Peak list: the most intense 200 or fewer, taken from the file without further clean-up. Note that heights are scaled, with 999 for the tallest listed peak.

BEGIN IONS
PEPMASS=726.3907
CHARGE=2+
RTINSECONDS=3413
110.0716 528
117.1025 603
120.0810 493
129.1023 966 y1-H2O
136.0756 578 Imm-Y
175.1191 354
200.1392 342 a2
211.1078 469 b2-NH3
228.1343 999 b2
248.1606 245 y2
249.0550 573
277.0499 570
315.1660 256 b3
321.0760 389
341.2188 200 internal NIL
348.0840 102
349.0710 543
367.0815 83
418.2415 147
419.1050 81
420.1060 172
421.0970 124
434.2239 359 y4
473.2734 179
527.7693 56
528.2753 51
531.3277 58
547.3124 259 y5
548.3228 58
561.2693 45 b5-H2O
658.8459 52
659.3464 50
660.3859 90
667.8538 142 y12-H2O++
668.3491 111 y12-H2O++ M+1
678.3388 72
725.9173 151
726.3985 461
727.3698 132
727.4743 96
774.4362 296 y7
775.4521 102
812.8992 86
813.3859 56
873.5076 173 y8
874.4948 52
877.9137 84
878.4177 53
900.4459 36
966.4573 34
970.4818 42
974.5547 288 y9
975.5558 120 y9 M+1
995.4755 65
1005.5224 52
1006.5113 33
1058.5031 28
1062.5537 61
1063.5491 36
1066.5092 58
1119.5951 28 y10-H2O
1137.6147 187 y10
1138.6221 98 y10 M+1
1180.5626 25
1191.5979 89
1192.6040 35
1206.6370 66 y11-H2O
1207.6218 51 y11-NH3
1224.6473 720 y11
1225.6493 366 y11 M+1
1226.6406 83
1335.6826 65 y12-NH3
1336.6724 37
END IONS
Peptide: VQSYTVNILGETK
Estimated confidence: 0.99
Modified residues: none | Formula: C64H106N16O22 | Theoretical neutral mass: 1450.7668 Da | Precursor error: +0.1 ppm | Matched intensity: 50% | Backbone bonds with an ion: 8 of 12 | Organism: Mus musculus | Measured neutral mass: 1450.767 Da | Order not shown by the fragments: V1-Q2, N7-I8, G10-E11, T12-K13

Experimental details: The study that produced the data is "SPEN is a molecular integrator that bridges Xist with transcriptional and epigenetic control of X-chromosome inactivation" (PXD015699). Sample species: Mus musculus. The sample: material: nuclear extract; extract: GFP-trap immunoprecipitate. The digestion used trypsin. Acquisition details: instrument Q Exactive HF-X, fragmentation HCD.